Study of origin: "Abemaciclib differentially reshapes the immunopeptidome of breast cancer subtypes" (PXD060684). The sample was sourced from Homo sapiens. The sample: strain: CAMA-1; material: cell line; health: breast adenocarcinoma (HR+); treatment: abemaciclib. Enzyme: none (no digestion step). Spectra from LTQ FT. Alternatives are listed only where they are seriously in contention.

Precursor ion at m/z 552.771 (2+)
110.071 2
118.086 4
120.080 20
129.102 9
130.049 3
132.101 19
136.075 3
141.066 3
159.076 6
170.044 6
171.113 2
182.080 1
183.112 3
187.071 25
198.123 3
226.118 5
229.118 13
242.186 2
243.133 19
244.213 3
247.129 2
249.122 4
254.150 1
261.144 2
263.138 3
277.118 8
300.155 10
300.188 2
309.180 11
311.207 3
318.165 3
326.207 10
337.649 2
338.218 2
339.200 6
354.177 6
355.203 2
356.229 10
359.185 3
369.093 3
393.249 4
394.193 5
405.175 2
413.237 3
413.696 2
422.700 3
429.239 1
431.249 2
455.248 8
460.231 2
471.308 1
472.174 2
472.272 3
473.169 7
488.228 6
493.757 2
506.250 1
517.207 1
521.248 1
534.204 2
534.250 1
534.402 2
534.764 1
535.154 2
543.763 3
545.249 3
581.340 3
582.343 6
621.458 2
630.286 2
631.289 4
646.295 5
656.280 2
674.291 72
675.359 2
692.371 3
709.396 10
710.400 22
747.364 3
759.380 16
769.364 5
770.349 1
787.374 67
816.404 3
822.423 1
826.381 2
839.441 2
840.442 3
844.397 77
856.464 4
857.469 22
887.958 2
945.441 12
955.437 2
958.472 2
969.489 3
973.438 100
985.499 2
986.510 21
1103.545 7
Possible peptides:
1) RAMEGELGEL	high
Mods: none
Intensity explained: 60%
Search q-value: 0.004
Source protein: Vacuolar ATPase assembly protein VMA12 (VMA12, Q8N511)
Protein's organism: Homo sapiens
Neutral mass: 1103.527 Da
Annotation:
132.101	y1
159.076	internal EG-CO
171.113	internal LG
187.071	internal EG
243.133	y2-H2O
261.144	y2
300.155	y3-H2O
318.165	y3
337.649	b6^2
359.185	b3
394.193	b7^2
413.237	y4-H2O
413.696	b8-H2O^2
422.700	b8^2
431.249	y4
460.231	a4
488.228	b4
543.763	prec-H2O^2
545.249	b5
646.295	a6
656.280	b6-H2O
674.291	b6
759.380	a7
769.364	b7-H2O
770.349	b7-NH3
787.374	b7
816.404	a8
826.381	b8-H2O
844.397	b8
945.441	a9
955.437	b9-H2O
973.438	b9